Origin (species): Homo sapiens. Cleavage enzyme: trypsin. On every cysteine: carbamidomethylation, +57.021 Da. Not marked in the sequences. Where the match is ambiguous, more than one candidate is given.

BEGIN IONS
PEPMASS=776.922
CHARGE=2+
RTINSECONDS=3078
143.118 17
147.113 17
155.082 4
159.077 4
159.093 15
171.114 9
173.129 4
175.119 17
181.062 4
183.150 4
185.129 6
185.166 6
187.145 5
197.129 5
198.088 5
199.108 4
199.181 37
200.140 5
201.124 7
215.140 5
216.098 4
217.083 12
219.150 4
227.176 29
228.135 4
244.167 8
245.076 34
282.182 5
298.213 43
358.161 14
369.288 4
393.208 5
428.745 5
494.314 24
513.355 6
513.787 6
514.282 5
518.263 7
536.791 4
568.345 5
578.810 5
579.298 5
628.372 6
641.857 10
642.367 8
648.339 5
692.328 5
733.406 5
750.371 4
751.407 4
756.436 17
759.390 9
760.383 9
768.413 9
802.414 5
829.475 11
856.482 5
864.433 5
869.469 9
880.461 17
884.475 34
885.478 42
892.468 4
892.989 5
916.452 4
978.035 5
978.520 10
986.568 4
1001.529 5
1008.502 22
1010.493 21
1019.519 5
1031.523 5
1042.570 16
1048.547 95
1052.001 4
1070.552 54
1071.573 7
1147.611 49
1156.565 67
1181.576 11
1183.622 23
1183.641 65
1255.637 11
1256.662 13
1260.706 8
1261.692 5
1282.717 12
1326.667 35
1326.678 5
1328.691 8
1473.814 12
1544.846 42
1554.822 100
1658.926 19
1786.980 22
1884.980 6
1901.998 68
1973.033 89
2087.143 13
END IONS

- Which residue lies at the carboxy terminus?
  Lysine (K)

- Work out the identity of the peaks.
  147.113,y1 +K
494.314,y4 +PLH
751.407,y6 +QE
880.461,y7 +E
1156.565,y9 +FE
1255.637,y10 +V
1326.667,y11 +A
227.176,b2 +LI
298.213,b3 +A
733.406,y6-H2O
199.181,a2
768.413,precursor-NH3++

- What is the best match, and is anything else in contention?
  LIAVFEEQEPLHK, 0.99

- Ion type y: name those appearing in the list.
  y1, y4, y6, y7, y9, y10 and y11.

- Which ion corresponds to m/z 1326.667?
  m/z 1326.667, ion y11, the last 11 residues (AVFEEQEPLHK), charge 1+.

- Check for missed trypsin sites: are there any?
  Missed cleavages: none.